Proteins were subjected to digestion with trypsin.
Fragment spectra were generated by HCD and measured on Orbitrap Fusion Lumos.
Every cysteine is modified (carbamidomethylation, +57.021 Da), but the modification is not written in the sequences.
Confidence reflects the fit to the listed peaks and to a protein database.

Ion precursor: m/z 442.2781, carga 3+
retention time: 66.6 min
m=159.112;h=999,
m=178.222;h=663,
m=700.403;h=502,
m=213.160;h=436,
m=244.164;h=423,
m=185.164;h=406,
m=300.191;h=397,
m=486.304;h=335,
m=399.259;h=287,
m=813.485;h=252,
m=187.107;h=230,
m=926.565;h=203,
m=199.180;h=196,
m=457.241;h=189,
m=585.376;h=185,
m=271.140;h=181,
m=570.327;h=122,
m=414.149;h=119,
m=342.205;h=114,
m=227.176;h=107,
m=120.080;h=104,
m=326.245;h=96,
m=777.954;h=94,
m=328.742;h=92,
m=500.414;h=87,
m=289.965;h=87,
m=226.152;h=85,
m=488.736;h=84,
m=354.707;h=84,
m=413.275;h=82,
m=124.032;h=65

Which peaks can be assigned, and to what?
| m/z | ion |
|---|---|
| 159.112 | a2 |
| 185.164 | internal-VL-CO |
| 187.107 | b2 |
| 199.180 | internal-II-CO |
| 213.160 | internal-VL |
| 227.176 | internal-II |
| 244.164 | y2 |
| 300.191 | b3 |
| 326.245 | internal-LVI |
| 399.259 | b4 |
| 457.241 | internal-DVK[+114.0429] |
| 486.304 | y3 |
| 570.327 | internal-IDVK[+114.0429] |
| 585.376 | y4 |
| 700.403 | y5 |
| 813.485 | y6 |
| 926.565 | y7 |

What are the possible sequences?
* SVLVIIDVK[+114.0429]PK: 99%

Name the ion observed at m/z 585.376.
Peak at m/z 585.376, assigned y4: the last 4 residues (VKPK), charge 1+.

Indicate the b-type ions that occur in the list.
b2, b3 and b4.